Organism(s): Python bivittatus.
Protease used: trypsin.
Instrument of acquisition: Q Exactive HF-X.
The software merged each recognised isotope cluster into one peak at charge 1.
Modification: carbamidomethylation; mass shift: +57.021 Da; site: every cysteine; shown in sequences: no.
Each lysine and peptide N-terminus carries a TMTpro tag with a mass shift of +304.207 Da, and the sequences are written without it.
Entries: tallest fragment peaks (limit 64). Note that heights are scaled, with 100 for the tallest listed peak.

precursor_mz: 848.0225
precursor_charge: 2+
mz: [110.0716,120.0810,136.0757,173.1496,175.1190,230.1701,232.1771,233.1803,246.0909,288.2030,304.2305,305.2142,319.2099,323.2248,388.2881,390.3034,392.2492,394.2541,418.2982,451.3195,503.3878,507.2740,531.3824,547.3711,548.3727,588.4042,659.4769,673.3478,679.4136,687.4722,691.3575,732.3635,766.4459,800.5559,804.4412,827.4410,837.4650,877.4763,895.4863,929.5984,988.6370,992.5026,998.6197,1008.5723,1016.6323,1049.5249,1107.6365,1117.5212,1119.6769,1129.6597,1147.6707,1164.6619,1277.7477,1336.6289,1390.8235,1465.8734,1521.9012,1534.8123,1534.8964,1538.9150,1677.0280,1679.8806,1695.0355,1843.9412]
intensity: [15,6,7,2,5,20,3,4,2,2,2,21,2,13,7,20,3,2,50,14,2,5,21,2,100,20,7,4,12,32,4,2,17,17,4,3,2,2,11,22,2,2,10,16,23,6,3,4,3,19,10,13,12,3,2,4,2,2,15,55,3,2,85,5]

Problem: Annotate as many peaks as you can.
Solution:
m/z 548.3727: y2
m/z 1695.0355: parent
m/z 418.2982: b1
m/z 687.4722: b4
m/z 1016.6323: b7
m/z 929.5984: b6
m/z 531.3824: b2
m/z 305.2142: intact tag
m/z 588.4042: b3
m/z 390.3034: a1
m/z 1129.6597: b8-H2O
m/z 800.5559: b5
m/z 766.4459: y4
m/z 1008.5723: y6
m/z 451.3195: y1
m/z 1164.6619: y8
m/z 1277.7477: y9
m/z 679.4136: y3
m/z 895.4863: y5
m/z 1147.6707: b8
m/z 998.6197: b7-H2O
m/z 659.4769: a4
m/z 1107.6365: y7
m/z 1119.6769: a8
m/z 503.3878: a2
m/z 877.4763: y5-H2O
m/z 988.6370: a7

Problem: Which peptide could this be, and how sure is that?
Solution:
- ILGVLESMPK, 99%

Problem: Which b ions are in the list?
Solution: b1, b2, b3, b4, b5, b6, b7 and b8.

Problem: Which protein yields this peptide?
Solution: NADH dehydrogenase [ubiquinone] 1 alpha subcomplex subunit 5 (NDUFA5, A0A9F2N1C2), residues 31 to 40.

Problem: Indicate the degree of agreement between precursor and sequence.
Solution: The theoretical m/z is 848.0222, which gives an error of +0.4 ppm.

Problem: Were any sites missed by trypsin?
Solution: No site was missed.